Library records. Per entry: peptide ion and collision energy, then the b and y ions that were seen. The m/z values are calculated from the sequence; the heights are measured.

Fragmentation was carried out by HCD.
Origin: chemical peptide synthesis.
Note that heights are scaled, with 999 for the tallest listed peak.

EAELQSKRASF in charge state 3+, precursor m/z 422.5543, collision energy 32
166.086 , 466 [y1]
201.087 , 146 [b2]
253.118 , 107 [y2]
348.195 , 160 [y6^2+]
412.225 , 226 [y7^2+]
468.767 , 546 [y8^2+]
480.257 , 226 [y4]
533.288 , 306 [y9^2+]
550.788 , 80 [b10^2+]
568.807 , 107 [y10^2+]
608.352 , 306 [y5]
695.383 , 999 [y6]
823.442 , 453 [y7]
936.526 , 93 [y8]

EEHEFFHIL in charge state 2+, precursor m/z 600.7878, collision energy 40
132.102 , 153 [y1]
245.186 , 235 [y2]
382.245 , 184 [y3]
396.151 , 744 [b3]
478.698 , 102 [b7^2+]
525.194 , 775 [b4]
672.262 , 999 [b5]
819.331 , 734 [b6]
956.390 , 92 [b7]

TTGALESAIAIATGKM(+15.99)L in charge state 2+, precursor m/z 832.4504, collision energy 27
132.102 , 20 [y1]
203.103 , 200 [b2]
260.124 , 200 [b3]
279.137 , 300 [y2]
331.161 , 440 [b4]
407.232 , 130 [y3]
444.245 , 260 [b5]
464.254 , 410 [y4]
565.301 , 539 [y5]
573.288 , 170 [b6]
636.339 , 999 [y6]
660.320 , 70 [b7]
667.373 , 20 [y13^2+]
731.357 , 200 [b8]
749.423 , 350 [y7]
766.903 , 50 [b16^2+]
781.927 , 10 [y16^2+]
820.460 , 629 [y8]
844.441 , 160 [b9]
915.478 , 210 [b10]
933.544 , 360 [y9]
1004.581 , 230 [y10]
1028.562 , 140 [b11]
1091.613 , 480 [y11]
1099.599 , 60 [b12]
1200.647 , 30 [b13]
1220.656 , 450 [y12]
1333.740 , 210 [y13]
1385.763 , 30 [b15]
1404.777 , 30 [y14]
1461.798 , 110 [y15]

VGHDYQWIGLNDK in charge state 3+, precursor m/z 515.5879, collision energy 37
147.113 , 320 [y1]
262.140 , 270 [y2]
294.156 , 60 [b3]
376.183 , 320 [y3]
409.183 , 190 [b4]
489.267 , 130 [y4]
546.288 , 999 [y5]
572.246 , 120 [b5]
659.372 , 240 [y6]
700.305 , 320 [b6]
845.452 , 70 [y7]
886.384 , 140 [b7]

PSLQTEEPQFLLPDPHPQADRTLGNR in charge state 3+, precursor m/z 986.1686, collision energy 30
175.119 , 20 [y1]
185.092 , 50 [b2]
298.176 , 30 [b3]
426.235 , 70 [b4]
527.282 , 20 [b5]
564.299 , 60 [y10^2+]
632.829 , 10 [y11^2+]
656.325 , 30 [b6]
681.355 , 999 [y12^2+]
716.416 , 40 [y6]
785.368 , 60 [b7]
787.395 , 110 [y14^2+]
843.937 , 50 [y15^2+]
900.479 , 30 [y16^2+]
974.013 , 30 [y17^2+]
1086.569 , 330 [y19^2+]
1151.090 , 80 [y20^2+]
1215.612 , 50 [y21^2+]
1266.135 , 90 [y22^2+]
1270.631 , 20 [b11]
1330.165 , 40 [y23^2+]
1361.703 , 110 [y12]
1383.715 , 20 [b12]
1595.795 , 10 [b14]

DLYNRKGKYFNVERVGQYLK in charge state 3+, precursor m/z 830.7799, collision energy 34
147.113 , 999 [y1]
229.118 , 218 [b2]
260.197 , 500 [y2]
392.182 , 51 [b3]
423.260 , 166 [y3]
432.259 , 77 [y7^2+]
488.272 , 230 [b8^2+]
551.319 , 51 [y4]
569.804 , 102 [b9^2+]
608.340 , 77 [y5]
643.338 , 230 [b10^2+]
662.326 , 115 [b5]
700.359 , 166 [b11^2+]
707.409 , 51 [y6]
749.894 , 115 [b12^2+]
758.401 , 77 [y12^2+]
790.421 , 141 [b6]
822.449 , 90 [y13^2+]
847.442 , 64 [b7]
863.510 , 102 [y7]
892.466 , 179 [b14^2+]
970.510 , 166 [b16^2+]
975.537 , 218 [b8]
992.552 , 256 [y8]
1034.540 , 730 [b17^2+]
1050.079 , 166 [y17^2+]
1091.621 , 154 [y9]
1116.071 , 640 [b18^2+]
1138.600 , 64 [b9]
1172.614 , 218 [b19^2+]
1205.664 , 205 [y10]
1352.732 , 115 [y11]

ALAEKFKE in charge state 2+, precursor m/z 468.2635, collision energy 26
148.060 , 120 [y1]
185.128 , 440 [b2]
256.166 , 90 [b3]
276.155 , 50 [y2]
376.203 , 240 [y6^2+]
385.208 , 40 [b4]
394.737 , 20 [b7^2+]
423.224 , 80 [y3]
432.745 , 280 [y7^2+]
513.303 , 20 [b5]
551.319 , 110 [y4]
660.372 , 70 [b6]
680.361 , 170 [y5]
751.398 , 999 [y6]
788.466 , 30 [b7]
864.483 , 40 [y7]